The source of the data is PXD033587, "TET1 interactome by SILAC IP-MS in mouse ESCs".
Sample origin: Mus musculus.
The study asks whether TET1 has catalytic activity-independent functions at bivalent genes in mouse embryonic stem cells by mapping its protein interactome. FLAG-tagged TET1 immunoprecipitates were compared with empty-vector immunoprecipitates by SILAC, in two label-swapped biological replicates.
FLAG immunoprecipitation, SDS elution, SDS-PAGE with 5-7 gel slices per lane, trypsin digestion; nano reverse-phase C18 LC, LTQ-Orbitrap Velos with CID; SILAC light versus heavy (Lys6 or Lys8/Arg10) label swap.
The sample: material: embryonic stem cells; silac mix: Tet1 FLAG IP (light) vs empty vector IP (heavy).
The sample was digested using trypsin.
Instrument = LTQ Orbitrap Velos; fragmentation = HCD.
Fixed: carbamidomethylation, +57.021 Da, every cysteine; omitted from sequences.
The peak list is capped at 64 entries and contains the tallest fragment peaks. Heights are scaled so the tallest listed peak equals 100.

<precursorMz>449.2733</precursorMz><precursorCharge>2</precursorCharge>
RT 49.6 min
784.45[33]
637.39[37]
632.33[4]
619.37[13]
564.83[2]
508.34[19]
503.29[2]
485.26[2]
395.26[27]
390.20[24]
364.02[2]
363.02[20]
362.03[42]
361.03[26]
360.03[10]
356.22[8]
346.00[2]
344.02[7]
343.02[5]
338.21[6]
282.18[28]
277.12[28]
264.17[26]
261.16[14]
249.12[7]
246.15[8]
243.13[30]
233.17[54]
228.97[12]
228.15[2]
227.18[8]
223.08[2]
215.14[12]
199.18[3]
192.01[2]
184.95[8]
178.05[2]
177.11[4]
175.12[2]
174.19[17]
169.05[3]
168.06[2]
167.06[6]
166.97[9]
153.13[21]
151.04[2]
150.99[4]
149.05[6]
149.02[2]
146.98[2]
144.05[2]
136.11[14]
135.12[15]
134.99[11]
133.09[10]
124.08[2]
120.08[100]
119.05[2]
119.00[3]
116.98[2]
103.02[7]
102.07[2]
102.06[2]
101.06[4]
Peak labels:
153.13  y1+ +K[Label:13C(6)]
282.18  y2+ +E
395.26  y3+ +L
508.34  y4+ +L
637.39  y5+ +E
784.45  y6+ +F
261.16  b2+ +LF
390.20  b3+ +E
503.29  b4+ +L
135.12  y1-H2O+
136.11  y1-NH3+
264.17  y2-H2O+
619.37  y5-H2O+
233.17  a2+
199.18  LL-CO internal
215.14  EL-CO internal
227.18  LL internal
243.13  EL internal
249.12  FE-CO internal
277.12  FE internal
338.21  ELL-H2O internal
356.22  ELL internal
485.26  ELLE internal
102.06  imm E
120.08  imm F
First choice: LFELLEK[Label:13C(6)] (confidence 99%)
Modified residues: a heavy SILAC label on K7
Formula: C37[13C]6H70N8O12
Monoisotopic mass: 896.5314 Da
Mass error: +0.7 ppm
Intensity explained: 67%
Bond coverage: 6 of 6
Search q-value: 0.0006
Observed mass: 896.532 Da
Order not shown by the fragments: none